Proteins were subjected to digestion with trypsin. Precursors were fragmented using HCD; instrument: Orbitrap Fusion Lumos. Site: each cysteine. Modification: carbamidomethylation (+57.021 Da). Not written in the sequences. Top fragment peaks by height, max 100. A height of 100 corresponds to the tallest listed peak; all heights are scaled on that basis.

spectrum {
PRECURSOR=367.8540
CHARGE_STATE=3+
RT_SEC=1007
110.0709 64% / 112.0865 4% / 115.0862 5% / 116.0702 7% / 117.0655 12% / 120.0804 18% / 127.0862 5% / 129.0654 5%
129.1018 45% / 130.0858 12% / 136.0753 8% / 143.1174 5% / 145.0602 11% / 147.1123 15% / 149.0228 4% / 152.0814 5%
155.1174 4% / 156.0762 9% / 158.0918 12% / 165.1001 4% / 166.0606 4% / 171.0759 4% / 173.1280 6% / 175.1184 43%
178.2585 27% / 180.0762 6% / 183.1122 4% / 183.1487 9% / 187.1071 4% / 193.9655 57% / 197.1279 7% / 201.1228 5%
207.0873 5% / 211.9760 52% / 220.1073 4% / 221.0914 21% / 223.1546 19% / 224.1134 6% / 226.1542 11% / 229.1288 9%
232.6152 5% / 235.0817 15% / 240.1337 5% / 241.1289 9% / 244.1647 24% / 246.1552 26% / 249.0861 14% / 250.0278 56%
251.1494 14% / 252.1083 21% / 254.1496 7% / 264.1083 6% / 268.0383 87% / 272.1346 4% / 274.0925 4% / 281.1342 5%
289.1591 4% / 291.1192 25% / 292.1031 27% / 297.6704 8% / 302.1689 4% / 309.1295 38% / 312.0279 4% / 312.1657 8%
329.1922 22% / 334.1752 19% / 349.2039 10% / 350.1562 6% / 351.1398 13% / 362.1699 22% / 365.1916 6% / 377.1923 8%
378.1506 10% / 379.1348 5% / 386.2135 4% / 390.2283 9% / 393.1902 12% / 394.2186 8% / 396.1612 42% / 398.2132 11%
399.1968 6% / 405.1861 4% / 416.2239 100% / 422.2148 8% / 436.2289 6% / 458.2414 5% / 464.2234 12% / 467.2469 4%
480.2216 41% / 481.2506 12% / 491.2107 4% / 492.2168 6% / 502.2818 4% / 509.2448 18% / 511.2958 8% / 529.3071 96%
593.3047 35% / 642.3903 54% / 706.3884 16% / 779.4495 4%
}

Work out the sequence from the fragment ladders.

Converting the precursor at m/z 367.8540 (3+) to neutral mass gives 1100.540 Da.

In the y series, reading runs from the C-terminus and begins at water plus a proton (19.018):
y1 175.1184: +156.1006 = R
y2 246.1552: +71.0368 = A
y3 393.1902: +147.0350 = M(+15.99)
y4 480.2216: +87.0314 = S
y5 593.3047: +113.0831 = L/I
y6 706.3884: +113.0837 = L/I
The last y ion falls 395.16 short of MH+, which corresponds to a gap, not read here

Reading from the N-terminal end, the b series starts at a proton (1.007):
b2 145.0602: +144.0529 = a gap, perhaps G + S
b4 396.1612: +251.1010 = a gap, perhaps H + N
b5 509.2448: +113.0836 = L/I

That gives <144.0529><251.1010>LLSM[+15.9949]AR; these steps do not settle the rest. Leu and Ile weigh the same, so both are written L.

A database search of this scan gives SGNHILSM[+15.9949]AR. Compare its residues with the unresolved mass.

SG accounts for the 144.0529 gap (calc. 144.053).
NH accounts for the 251.1010 gap (calc. 251.102).
The whole peptide comes to 1100.540 Da, against 1100.540 measured.

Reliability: confident, 99%
Peaks accounted for:
H immonium: 110.07
R-17 immonium: 112.09
a_2: 117.07
b_2: 145.06
y_1-17: 158.09
y_1: 175.12
y_2-17: 229.13
y_2: 246.16
internal GNH: 309.13
y_3-64: 329.19
internal NHI: 365.19
b_4-18: 378.15
b_4-17: 379.13
y_3: 393.19
b_4: 396.16
y_4-64: 416.22
internal GNHI: 422.21
b_9(2+): 464.22
y_4: 480.22
a_5: 481.25
b_5-17: 492.22
b_5: 509.24
y_5-64: 529.31
y_5: 593.30
y_6-64: 642.39
y_6: 706.39
y_7-64: 779.45